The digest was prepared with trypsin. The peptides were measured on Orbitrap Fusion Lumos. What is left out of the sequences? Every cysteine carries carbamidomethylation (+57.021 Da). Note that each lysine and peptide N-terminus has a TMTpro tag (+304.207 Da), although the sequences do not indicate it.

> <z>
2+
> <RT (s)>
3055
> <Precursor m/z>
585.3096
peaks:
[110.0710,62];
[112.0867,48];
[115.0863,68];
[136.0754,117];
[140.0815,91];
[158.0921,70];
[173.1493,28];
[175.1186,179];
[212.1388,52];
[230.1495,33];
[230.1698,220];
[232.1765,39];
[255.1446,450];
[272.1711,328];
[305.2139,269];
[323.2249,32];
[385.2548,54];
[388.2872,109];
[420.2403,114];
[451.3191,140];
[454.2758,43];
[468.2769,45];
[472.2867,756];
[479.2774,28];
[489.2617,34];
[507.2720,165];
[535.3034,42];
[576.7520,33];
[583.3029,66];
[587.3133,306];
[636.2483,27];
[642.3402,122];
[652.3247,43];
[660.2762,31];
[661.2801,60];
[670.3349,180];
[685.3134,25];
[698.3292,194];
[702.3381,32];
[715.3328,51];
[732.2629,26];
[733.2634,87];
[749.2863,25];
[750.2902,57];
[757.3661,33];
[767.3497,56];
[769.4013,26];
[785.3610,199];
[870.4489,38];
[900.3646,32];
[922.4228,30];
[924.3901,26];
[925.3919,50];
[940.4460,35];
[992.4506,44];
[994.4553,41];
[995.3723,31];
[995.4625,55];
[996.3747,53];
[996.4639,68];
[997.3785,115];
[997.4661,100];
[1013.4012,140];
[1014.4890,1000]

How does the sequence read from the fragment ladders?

The precursor is at m/z 585.3096, its charge is 2+, and its neutral mass is 1168.605 Da.

y ions read from the C-terminal end; the starting point is water plus a proton (19.018):
y1 175.1186: +156.1008 = R
y2 272.1711: +97.0525 = P
y3 385.2548: +113.0837 = L/I
y4 472.2867: +87.0319 = S
y5 587.3133: +115.0266 = D
y6 702.3381: +115.0248 = D
From the end of the y ladder to the whole peptide (MH+): 467.27 = Y with the terminal +304.21

b ions read from the N-terminal end; the starting point is a proton (1.007):
b1 468.2769: +467.2696 = Y with the terminal +304.21
b2 583.3029: +115.0260 = D
b3 698.3292: +115.0263 = D
b4 785.3610: +87.0318 = S
(MH+ - H2O) less the final b ion: 366.24 = unidentified residues

Assigned peptide YDDSIPR, theoretical mass 1168.605 Da. Note that the steps do not separate L from I.

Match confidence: 99%
Peaks accounted for: 175.1186 [y1+], 272.1711 [y2+], 385.2548 [y3+], 472.2867 [y4+], 587.3133 [y5+], 702.3381 [y6+], 468.2769 [b1+], 583.3029 [b2+], 698.3292 [b3+], 785.3610 [b4+], 158.0921 [y1-NH3+], 255.1446 [y2-NH3+], 454.2758 [y4-H2O+], 685.3134 [y6-NH3+], 767.3497 [b4-H2O+], 670.3349 [a3+], 757.3661 [a4+], 112.0867 [imm(R-NH3)], 136.0754 [imm(Y)], 305.2139 [tag ion]